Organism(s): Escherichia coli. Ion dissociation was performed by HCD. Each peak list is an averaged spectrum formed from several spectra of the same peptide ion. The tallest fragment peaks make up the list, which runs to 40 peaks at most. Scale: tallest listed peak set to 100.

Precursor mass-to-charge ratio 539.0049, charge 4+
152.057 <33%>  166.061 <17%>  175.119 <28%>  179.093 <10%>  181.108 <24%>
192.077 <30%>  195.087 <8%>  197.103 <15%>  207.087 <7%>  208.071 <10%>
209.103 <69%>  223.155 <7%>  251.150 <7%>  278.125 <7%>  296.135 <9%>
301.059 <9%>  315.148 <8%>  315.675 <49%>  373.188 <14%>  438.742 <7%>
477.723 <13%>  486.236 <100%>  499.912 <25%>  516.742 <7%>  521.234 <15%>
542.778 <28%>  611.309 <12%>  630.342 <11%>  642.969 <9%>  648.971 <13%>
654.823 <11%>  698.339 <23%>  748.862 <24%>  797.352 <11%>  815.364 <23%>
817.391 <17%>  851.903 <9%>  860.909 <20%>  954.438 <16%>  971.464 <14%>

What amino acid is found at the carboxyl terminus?
Arginine, i.e. R.

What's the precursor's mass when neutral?
The expression (m/z − 1.00728) × 4 evaluates to 2151.990 Da.

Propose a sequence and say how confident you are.
AHSHSHTSSHLPEDNNARR [99%]

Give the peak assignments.
y1 175.119, a2 181.108, b2 209.103, internal-HL-CO 223.155, internal-HL 251.150, b3-H2O 278.125, b3 296.135, y5++ 315.675, y6++ 373.188, y8-NH3++ 477.723, y8++ 486.236, y9++ 542.778, y10++ 611.309, y5 630.342, y17+++ 648.971, y11++ 654.823, y12++ 698.339, y13++ 748.862, y14++ 817.391, y15-H2O++ 851.903, y15++ 860.909, y8-NH3 954.438, y8 971.464

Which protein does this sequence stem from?
Zinc transporter ZitB (zitB, P75757), residues 2 to 20.

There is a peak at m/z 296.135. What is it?
Peak at m/z 296.135, assigned b3: the first 3 residues (AHS), charge 1+.

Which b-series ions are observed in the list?
b2 and b3.

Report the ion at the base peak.
Identity of m/z 486.236: y8++ - the last 8 residues (PEDNNARR), charge 2+.